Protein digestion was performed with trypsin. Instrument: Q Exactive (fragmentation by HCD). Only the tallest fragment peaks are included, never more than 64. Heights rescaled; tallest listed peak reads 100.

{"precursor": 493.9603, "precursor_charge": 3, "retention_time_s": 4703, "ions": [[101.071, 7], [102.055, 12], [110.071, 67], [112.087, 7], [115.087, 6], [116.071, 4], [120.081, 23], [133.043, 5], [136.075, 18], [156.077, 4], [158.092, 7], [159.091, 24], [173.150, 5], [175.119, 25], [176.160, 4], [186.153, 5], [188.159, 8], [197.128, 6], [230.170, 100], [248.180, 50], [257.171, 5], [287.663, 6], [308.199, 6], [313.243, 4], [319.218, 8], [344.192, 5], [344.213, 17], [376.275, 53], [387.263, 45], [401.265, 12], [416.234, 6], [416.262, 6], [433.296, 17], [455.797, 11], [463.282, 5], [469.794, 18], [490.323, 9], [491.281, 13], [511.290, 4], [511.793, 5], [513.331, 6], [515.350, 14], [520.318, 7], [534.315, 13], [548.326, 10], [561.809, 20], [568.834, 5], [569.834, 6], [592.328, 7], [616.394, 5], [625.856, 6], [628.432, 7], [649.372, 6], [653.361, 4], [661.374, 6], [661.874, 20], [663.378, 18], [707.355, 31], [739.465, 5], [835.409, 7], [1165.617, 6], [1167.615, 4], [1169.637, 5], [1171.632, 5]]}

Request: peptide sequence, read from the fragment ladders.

Neutral mass 1478.859 Da (precursor m/z 493.9603, 3+).

b series read N-terminus first; origin at a proton (1.007):
b1 344.213: +343.206 = N with the terminal +229.16
b2 491.281: +147.068 = F
b3 592.328: +101.047 = T
b4 707.355: +115.027 = D
b5 835.409: +128.054 = Q
Gap from the last b ion to MH+ - H2O: 626.45 = an unread stretch

These steps get as far as (tmt)-NFTDQ<gap 626.45>, leaving the gaps open.

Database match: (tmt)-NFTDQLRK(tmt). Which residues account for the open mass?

Gap 626.45 -> LRK(tmt) (626.443)
Calculated mass 1478.861 Da; observed 1478.859 Da.

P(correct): 98%
Ions assigned: {"101.071": "immonium Q", "112.087": "immonium R-NH3", "120.081": "immonium F", "230.170": "whole tag", "344.213": "b1", "376.275": "y1", "387.263": "y4++", "463.282": "a2", "491.281": "b2", "515.350": "y2-NH3", "568.834": "y7++", "592.328": "b3", "628.432": "y3-NH3", "707.355": "b4", "835.409": "b5"}